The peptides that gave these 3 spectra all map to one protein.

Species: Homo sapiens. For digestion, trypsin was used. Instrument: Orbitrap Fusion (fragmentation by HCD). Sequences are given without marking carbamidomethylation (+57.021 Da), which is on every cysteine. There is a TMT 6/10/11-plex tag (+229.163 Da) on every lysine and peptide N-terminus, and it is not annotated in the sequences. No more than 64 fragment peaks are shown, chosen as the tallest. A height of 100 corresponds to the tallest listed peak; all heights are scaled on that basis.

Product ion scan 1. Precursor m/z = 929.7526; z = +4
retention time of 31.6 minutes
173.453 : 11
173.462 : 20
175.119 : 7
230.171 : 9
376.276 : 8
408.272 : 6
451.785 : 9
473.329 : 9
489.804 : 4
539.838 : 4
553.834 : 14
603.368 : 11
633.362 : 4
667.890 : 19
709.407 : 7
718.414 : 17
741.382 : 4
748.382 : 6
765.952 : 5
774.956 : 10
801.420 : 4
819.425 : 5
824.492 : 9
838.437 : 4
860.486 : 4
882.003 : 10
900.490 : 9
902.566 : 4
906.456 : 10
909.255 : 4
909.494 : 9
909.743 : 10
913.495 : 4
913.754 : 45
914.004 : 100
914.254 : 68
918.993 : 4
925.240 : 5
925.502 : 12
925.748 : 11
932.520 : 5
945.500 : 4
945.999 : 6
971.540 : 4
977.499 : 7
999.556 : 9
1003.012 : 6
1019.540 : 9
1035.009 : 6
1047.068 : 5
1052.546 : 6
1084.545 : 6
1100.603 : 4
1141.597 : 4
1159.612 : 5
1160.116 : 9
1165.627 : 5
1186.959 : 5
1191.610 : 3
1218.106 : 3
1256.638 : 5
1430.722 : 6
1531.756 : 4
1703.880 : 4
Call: VKEYQVETIVDTLCTNM[Oxidation]LSDKEQLR
Est. probability: 0.99
Runners-up: n/a
Annotated peaks:
175.12 → y1
230.17 → cleaved tag
408.27 → b3²⁺
451.79 → y5²⁺
489.80 → b4²⁺
553.83 → b5²⁺
603.37 → b6²⁺
667.89 → b7²⁺
709.41 → b8-H2O²⁺
718.41 → b8²⁺
765.95 → b9-H2O²⁺
774.96 → b9²⁺
824.49 → b10²⁺
882.00 → b11²⁺
902.57 → y5
913.75 → precursor-CH4SO⁴⁺
914.00 → precursor-CH4SO⁴⁺ iso1
914.25 → precursor-CH4SO⁴⁺ iso2
925.24 → precursor-H2O⁴⁺
925.50 → precursor-NH3⁴⁺
925.75 → precursor-NH3⁴⁺ iso1
932.52 → b12²⁺
945.50 → y14-CH4SO²⁺
946.00 → y14-CH4SO²⁺ iso1
977.50 → y14²⁺
1003.01 → y15-CH4SO²⁺
1035.01 → y15²⁺
1052.55 → y16-CH4SO²⁺
1084.55 → y16²⁺
1159.61 → y18-CH4SO²⁺
1160.12 → y18-CH4SO²⁺ iso1
1191.61 → y18²⁺

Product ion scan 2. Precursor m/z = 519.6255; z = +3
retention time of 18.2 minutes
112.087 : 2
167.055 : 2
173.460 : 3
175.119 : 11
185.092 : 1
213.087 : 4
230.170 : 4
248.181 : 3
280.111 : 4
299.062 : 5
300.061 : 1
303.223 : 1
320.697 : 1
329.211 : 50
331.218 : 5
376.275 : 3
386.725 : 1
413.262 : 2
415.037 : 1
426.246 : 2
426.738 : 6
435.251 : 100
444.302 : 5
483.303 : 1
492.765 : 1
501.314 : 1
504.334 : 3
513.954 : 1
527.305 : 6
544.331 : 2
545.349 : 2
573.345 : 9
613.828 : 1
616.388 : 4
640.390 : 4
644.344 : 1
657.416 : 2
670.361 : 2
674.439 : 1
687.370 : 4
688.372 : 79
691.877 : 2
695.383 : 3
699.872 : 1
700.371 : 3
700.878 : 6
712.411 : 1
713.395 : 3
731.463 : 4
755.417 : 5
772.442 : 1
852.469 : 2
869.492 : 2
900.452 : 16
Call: TLEDPDLNVRR
Est. probability: 0.99
Runners-up: n/a
Annotated peaks:
112.09 → Imm-R-NH3
175.12 → y1
185.09 → int DP-CO
213.09 → int DP
230.17 → cleaved tag
303.22 → a1
320.70 → y5-NH3²⁺
329.21 → y5²⁺
331.22 → b1
386.73 → y6²⁺
413.26 → y3-NH3
426.25 → y7-H2O²⁺
426.74 → y7-NH3²⁺
435.25 → y7²⁺
444.30 → b2
483.30 → int LNVR
492.77 → y8²⁺
513.95 → precursor-NH3³⁺
527.31 → y4-NH3
544.33 → y4
545.35 → a3
573.35 → b3
613.83 → y10²⁺
640.39 → y5-NH3
657.42 → y5
670.36 → b4-H2O
688.37 → b4
691.88 → b10²⁺
695.38 → int PDLNVR
755.42 → y6-NH3
772.44 → y6
852.47 → y7-NH3
869.49 → y7
900.45 → b6

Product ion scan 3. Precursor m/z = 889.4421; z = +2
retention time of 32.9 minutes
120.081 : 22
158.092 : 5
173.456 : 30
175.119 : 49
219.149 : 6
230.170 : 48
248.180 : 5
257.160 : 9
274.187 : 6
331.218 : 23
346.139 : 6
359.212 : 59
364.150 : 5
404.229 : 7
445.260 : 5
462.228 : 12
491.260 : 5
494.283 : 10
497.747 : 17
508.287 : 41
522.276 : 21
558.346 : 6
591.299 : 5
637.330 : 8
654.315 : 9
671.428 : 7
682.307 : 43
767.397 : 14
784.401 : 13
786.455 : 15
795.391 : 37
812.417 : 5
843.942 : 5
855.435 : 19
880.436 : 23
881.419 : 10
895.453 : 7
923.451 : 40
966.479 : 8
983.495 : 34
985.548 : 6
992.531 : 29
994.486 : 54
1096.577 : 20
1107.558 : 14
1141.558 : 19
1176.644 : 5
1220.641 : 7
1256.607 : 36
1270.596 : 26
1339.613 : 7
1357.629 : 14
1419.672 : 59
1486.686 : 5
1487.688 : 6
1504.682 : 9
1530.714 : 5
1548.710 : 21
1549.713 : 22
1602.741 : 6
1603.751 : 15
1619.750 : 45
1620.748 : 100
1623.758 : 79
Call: EYCIQAFESFVR
Est. probability: 0.99
Runners-up: n/a
Annotated peaks:
120.08 → Imm-F
158.09 → y1-NH3
175.12 → y1
230.17 → cleaved tag
257.16 → y2-NH3
274.19 → y2
331.22 → a1
346.14 → int FES-H2O
359.21 → b1
364.15 → int FES
404.23 → y3-NH3
491.26 → y4-NH3
494.28 → a2
508.29 → y4
522.28 → b2
637.33 → y5
654.32 → a3
682.31 → b3
767.40 → a4
784.40 → y6
795.39 → b4
855.44 → y7
880.44 → precursor-H2O²⁺
895.45 → a5
923.45 → b5
983.50 → y8
994.49 → b6
1096.58 → y9
1141.56 → b7
1256.61 → y10
1270.60 → b8
1339.61 → b9-H2O
1357.63 → b9
1419.67 → y11
1486.69 → b10-H2O
1487.69 → b10-H2O iso1

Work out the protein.
Cullin-associated NEDD8-dissociated protein 1 (CAND1, Q86VP6).

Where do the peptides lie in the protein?
VKEYQVETIVDTLCTNMLSDKEQLR (79-103), EYCIQAFESFVR (273-284), TLEDPDLNVRR (1014-1024).

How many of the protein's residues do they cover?
The peptides cover 48 of the 1230 residues, i.e. 4%.